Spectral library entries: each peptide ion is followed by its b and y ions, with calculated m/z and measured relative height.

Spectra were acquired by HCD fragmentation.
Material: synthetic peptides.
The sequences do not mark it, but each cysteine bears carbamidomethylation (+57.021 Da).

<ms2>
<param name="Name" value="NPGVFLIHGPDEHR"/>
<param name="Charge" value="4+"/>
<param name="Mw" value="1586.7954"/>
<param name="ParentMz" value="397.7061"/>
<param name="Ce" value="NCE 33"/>
<mzs>156.5926 175.1190 186.0873 221.1139 269.1244 278.6273 283.1317 312.1779 320.8264 327.1537 355.6645 358.5211 368.1928 407.5439 424.1939 440.5667 441.2205 480.7359 515.2612 537.2780 556.2474 610.8122 628.3453 653.3002 660.3464 710.3217 847.3806 960.4646</mzs>
<intensities>16 45 4 13 3 1 23 48 4 16 35 6 2 4 100 1 26 17 1 14 19 18 1 29 1 74 14 4</intensities>
<ann>"y2(2+)" "y1" "y4(3+)" "y3(2+)" "b3" "y4(2+)" "y7(3+)" "y2" "y8(3+)" "y5(2+)" "y6(2+)" "y9(3+)" "b4" "y10(3+)" "y7(2+)" "y11(3+)" "y3" "y8(2+)" "b5" "y9(2+)" "y4" "y10(2+)" "b6" "y5" "y11(2+)" "y6" "y7" "y8"</ann>
</ms2>

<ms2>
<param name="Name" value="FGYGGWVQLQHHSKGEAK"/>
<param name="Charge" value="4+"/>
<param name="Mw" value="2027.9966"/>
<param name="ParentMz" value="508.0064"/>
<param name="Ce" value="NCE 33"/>
<mzs>147.1128 178.1078 205.0972 218.1499 404.2140 447.2330 511.2623 532.3090 554.6218 567.8044 619.3409 631.8336 668.2827 681.3679 756.3999 774.4075 802.9182 831.4290 893.4588 1021.5174 1134.6014</mzs>
<intensities>65 7 59 77 35 42 23 7 8 77 51 55 27 69 58 9 7 100 38 7 10</intensities>
<ann>"y1" "y5(3+)" "b2" "y2" "y4" "y8(2+)" "y9(2+)" "y5" "y15(3+)" "y10(2+)" "y6" "y11(2+)" "b6" "y12(2+)" "y7" "y13(2+)" "y14(2+)" "y15(2+)" "y8" "y9" "y10"</ann>
</ms2>

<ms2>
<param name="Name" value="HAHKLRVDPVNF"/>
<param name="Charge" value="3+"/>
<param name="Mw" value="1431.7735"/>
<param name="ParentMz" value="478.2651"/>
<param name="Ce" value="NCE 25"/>
<mzs>166.0863 209.1033 280.1292 346.1622 476.2504 479.2725 480.2691 527.7989 577.3331 634.3546 957.5377</mzs>
<intensities>50 16 25 2 2 32 2 30 100 95 4</intensities>
<ann>"y1" "b2" "y2" "b3" "y4" "b8(2+)" "y8(2+)" "b9(2+)" "b10(2+)" "b11(2+)" "b8"</ann>
</ms2>

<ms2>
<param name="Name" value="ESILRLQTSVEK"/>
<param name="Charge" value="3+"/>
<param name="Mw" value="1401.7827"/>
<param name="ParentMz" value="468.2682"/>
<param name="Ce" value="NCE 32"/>
<mzs>147.1128 217.0819 276.1554 282.1554 346.1847 375.2238 402.7267 462.2558 480.7773 537.3193 563.3035 593.8613 599.3511 637.3774 691.3621 804.4462 840.4938 1127.6418</mzs>
<intensities>56 4 25 1 1 11 1 22 72 100 42 33 3 16 6 6 3 2</intensities>
<ann>"y1" "b2" "y2" "y5(2+)" "y6(2+)" "y3" "y7(2+)" "y4" "y8(2+)" "y9(2+)" "y5" "y10(2+)" "b5" "y11(2+)" "y6" "y7" "b7" "b10"</ann>
</ms2>